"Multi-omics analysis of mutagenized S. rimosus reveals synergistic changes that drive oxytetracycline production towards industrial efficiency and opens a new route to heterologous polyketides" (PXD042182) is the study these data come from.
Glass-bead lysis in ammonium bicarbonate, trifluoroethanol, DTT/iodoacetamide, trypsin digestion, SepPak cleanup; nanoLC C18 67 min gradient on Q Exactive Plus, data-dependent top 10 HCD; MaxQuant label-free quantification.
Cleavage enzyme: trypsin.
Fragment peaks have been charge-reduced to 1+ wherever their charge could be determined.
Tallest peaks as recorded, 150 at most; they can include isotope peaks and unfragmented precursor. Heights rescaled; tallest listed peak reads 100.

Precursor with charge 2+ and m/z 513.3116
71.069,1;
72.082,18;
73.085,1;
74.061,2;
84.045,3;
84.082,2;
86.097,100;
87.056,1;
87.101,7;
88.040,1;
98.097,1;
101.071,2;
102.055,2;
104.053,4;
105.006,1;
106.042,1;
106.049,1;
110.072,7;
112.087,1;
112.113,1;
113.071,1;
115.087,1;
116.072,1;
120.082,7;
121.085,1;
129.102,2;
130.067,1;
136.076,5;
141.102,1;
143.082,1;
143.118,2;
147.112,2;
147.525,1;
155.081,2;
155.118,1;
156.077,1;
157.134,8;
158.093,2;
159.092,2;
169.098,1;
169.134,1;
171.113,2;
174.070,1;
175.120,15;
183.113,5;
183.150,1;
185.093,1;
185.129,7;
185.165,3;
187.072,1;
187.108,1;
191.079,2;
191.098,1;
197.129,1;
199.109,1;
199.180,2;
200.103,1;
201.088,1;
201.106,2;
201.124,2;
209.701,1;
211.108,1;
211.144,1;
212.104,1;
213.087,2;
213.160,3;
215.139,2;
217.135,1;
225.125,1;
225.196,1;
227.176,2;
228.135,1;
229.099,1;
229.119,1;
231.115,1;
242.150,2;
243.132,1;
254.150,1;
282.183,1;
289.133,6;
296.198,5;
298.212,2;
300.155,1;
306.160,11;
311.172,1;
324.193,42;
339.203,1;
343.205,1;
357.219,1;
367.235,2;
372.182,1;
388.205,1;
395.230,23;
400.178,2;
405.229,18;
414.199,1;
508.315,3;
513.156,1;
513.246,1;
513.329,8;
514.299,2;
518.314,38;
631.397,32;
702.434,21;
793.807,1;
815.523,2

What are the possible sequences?
(pyro)-QVLALLVMR (confidence 99%)

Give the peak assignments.
72.082 (immonium V), 73.085 (immonium V iso1), 84.045 (a1), 86.097 (immonium L/I), 87.101 (immonium L/I iso1), 101.071 (immonium Q), 104.053 (immonium M), 112.087 (immonium R-NH3), 157.134 (internal LA-CO), 158.093 (y1-NH3), 175.120 (y1), 183.113 (a2), 185.129 (internal LA), 185.165 (internal VL-CO), 199.180 (internal LL-CO), 211.108 (b2), 213.160 (internal VL), 227.176 (internal LL), 231.115 (internal VM), 289.133 (y2-NH3), 296.198 (a3), 298.212 (internal LAL), 306.160 (y2), 324.193 (b3), 343.205 (y6-NH3++), 367.235 (a4), 388.205 (y3-NH3), 395.230 (b4), 405.229 (y3), 508.315 (b5), 518.314 (y4), 631.397 (y5), 702.434 (y6), 815.523 (y7)